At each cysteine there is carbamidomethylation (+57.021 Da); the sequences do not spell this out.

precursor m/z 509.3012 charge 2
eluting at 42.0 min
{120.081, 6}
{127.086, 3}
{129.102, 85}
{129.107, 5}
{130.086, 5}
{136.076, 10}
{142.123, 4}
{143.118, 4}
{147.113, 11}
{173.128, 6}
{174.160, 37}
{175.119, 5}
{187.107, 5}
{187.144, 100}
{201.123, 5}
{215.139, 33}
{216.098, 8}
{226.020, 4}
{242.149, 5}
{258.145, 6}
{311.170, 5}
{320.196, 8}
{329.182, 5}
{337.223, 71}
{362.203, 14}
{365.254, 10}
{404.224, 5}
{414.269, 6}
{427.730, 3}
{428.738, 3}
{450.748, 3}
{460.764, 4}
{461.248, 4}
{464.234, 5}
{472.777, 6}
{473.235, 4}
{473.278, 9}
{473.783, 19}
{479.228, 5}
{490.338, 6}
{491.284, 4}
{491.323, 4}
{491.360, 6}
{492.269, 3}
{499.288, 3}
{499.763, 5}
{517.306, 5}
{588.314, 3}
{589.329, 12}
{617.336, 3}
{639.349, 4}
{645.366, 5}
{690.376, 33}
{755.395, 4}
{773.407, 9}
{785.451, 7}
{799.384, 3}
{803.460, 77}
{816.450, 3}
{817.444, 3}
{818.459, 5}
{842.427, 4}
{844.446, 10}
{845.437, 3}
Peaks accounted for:
ion	m/z
y1 +K	147.113
y3 +SQ	362.203
y5 +NI	589.329
y6 +T	690.376
y7 +L	803.460
b2 +TI	215.139
y1-H2O	129.102
y1-NH3	130.086
y2-NH3	258.145
y7-H2O	785.451
a2	187.144
int. LTN-H2O	311.170
int. LTN	329.182
Interpretation: TILTNISQK (secure)
Modifications: none; Theoretical neutral mass: 1016.5866 Da; Precursor error: +1.2 ppm; Bond coverage: 5 of 8; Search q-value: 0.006

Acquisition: Proteins were subjected to digestion with trypsin. Data acquired on Q Exactive HF.